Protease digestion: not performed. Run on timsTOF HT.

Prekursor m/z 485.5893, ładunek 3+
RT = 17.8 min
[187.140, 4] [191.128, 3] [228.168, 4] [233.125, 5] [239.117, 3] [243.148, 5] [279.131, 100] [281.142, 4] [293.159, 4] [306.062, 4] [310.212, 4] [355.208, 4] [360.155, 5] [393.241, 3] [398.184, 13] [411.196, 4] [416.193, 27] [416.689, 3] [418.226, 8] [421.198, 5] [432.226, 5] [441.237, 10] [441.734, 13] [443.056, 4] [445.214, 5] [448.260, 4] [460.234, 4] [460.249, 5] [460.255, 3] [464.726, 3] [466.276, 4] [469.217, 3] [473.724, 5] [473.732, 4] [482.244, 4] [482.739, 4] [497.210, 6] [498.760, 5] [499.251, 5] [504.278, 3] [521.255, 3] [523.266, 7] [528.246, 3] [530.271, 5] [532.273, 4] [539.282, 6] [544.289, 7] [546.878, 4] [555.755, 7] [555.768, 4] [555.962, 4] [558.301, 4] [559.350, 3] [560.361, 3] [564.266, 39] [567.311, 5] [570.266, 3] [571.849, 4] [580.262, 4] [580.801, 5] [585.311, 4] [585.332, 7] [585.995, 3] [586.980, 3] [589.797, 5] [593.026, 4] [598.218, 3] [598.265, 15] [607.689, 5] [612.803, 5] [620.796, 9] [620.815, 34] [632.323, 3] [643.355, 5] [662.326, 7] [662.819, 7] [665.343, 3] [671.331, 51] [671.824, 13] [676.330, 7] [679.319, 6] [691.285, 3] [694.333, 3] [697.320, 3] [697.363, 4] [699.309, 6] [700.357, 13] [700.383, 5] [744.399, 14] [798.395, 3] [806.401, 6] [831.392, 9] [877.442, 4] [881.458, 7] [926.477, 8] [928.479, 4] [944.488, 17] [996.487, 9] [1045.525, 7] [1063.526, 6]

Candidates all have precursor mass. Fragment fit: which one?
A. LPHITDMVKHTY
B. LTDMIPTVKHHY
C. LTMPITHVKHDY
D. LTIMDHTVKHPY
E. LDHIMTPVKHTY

The peptide is LTIMDHTVKHPY (D). How many b and y ions match? 1 for A, 4 for B, 3 for C, 11 for D and 2 for E.

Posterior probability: 99%
Labelled peaks: 228.168 (internal VK), 279.131 (y2), 310.212 (b3-H2O), 360.155 (internal IMD), 398.184 (y3-H2O), 416.193 (y3), 432.226 (y7-H2O^2+), 441.237 (y7^2+), 466.276 (internal HTVK), 544.289 (y4), 555.755 (y9-NH3^2+), 564.266 (y9^2+), 620.815 (y10^2+), 643.355 (y5), 662.326 (y11-H2O^2+), 662.819 (y11-NH3^2+), 671.331 (y11^2+), 744.399 (y6), 881.458 (y7), 996.487 (y8)